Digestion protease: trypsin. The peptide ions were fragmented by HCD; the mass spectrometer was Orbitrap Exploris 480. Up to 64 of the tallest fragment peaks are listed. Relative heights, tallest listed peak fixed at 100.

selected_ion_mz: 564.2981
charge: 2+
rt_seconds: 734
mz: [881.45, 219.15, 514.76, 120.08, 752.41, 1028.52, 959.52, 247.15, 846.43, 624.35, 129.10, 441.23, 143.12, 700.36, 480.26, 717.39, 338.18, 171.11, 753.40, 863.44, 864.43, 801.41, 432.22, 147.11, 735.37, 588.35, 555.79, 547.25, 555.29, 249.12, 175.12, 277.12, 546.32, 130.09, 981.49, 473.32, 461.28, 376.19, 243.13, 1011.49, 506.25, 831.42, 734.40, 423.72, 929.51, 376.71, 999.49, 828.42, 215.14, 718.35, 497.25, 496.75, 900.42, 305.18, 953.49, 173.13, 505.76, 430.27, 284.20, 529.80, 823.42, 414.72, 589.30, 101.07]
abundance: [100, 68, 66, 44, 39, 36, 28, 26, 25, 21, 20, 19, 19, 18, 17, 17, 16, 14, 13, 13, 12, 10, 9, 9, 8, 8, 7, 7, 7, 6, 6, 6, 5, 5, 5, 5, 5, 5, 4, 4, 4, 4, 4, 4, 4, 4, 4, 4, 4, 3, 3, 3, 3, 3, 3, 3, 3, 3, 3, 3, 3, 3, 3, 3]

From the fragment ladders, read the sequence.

The precursor ion (m/z 564.2981, charge 2+) has a neutral mass of 1126.582 Da.

We read the y series from the C-terminus, starting from water plus a proton (19.018):
y1 147.11: +128.09 = K
y3 305.18: +158.07 = a gap consistent with A + S, or G + T
y4 461.28: +156.10 = R
y5 624.35: +163.07 = Y
y6 752.41: +128.06 = Q
y7 881.45: +129.04 = E
y8 1028.52: +147.07 = F
Delta (MH+ - last y): 99.07 = V

From the N-terminus, the b series, with one proton (1.007) as its origin:
b2 247.15: +246.14 = a gap consistent with F + V
b3 376.19: +129.04 = E
b? 823.42: +447.23 = an unresolved gap
b? 981.49: +158.07 = a gap consistent with A + S, or G + T
The whole peptide (MH+ - H2O) lies 128.09 above the last b ion, matching K

The steps fix VFEQYR[158.07]K, where a mass stands for residues that they leave open.

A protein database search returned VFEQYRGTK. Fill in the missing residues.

Gap 158.07 -> GT (158.069)
The whole peptide comes to 1126.577 Da, against 1126.582 measured.

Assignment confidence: 99%
Fragment annotation:
ion	m/z
y1	147.11
y3	305.18
y4	461.28
y5	624.35
y6	752.41
y6^2	376.71
y7	881.45
y7^2	441.23
y8	1028.52
y8^2	514.76
b2	247.15
b3	376.19
b6	823.42
b8	981.49
y1-18	129.10
y1-17	130.09
y6-18	734.40
y6-17	735.37
y7-18	863.44
y7-17	864.43
y7-18^2	432.22
y8-17	1011.49
y8-18^2	505.76
y8-17^2	506.25
a2	219.15
a8	953.49
parent-18^2	555.29
parent-17^2	555.79
FE-28 internal	249.12
FE internal	277.12
imm Q	101.07
imm F	120.08